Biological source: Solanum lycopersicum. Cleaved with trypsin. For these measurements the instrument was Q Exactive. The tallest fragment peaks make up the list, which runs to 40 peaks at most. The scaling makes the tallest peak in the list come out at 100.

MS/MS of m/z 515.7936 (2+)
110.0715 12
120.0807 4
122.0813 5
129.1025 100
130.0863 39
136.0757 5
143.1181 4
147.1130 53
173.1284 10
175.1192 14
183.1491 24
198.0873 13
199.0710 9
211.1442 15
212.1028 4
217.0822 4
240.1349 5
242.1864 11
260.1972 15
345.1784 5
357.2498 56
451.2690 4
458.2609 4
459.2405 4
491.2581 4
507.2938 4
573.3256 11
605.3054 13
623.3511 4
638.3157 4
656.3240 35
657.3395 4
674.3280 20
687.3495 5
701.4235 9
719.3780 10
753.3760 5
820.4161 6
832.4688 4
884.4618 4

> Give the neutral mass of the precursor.
Result 1029.573 Da; calc: (m/z − 1.00728) × 2.

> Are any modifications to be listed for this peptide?
No, none.

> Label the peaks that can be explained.
y1 +K	147.1130
y2 +L	260.1972
y3 +P	357.2498
y5 +TD	573.3256
y6 +K	701.4235
y8(2+) +SL	451.2690
b2 +ES	217.0822
b4 +LK	458.2609
y1-H2O	129.1025
y1-NH3	130.0863
y2-H2O	242.1864
b2-H2O	199.0710
b6-H2O	656.3240
b7-H2O	753.3760
int(PL-CO)	183.1491
int(PL)	211.1442
int(KTD)	345.1784

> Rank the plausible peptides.
ESLKTDPLK
Certainty: 0.99

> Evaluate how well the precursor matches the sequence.
Referenced to the computed m/z of 515.7926, the error is +2.0 ppm.

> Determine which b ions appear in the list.
b2 and b4.